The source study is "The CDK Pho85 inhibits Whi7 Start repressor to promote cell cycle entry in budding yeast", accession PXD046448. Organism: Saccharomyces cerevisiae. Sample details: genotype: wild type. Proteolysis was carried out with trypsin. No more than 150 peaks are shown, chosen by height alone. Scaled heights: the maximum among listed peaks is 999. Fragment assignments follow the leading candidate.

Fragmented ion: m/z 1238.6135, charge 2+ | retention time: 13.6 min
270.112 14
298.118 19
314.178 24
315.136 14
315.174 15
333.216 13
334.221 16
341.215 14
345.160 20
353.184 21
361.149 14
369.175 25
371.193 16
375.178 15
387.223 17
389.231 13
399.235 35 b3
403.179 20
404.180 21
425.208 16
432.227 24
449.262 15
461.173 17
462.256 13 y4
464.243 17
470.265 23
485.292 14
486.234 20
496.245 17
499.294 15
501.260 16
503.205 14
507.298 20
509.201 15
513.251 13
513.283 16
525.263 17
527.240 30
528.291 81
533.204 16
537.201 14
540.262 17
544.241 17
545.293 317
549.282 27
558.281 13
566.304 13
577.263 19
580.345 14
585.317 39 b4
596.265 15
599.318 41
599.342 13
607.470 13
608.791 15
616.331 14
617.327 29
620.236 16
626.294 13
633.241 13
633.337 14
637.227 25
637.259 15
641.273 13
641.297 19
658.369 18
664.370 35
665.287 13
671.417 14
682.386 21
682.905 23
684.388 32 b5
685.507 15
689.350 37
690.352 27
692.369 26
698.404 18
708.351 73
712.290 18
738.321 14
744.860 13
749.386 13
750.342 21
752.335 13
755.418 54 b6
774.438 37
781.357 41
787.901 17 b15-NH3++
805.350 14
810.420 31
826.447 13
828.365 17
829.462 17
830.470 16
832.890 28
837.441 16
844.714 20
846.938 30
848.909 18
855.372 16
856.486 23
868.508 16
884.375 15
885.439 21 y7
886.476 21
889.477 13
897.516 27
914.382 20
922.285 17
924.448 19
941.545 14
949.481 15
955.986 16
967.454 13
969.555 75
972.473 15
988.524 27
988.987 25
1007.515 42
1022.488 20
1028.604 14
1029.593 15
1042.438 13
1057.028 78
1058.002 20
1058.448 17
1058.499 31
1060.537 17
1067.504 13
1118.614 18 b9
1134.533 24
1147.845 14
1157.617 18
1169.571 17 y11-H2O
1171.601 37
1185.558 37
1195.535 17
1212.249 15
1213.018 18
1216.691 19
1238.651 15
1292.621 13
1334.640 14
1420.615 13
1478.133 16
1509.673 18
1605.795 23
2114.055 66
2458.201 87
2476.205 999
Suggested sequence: RLEWVAYISNGGGSTYYPDTVK - highly likely, 90%
Precursor mass error: +2.2 ppm
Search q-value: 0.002
Residues whose order the peaks leave open: R1-E3, Y7-S9, N10-T15, Y16-P18, D19-K22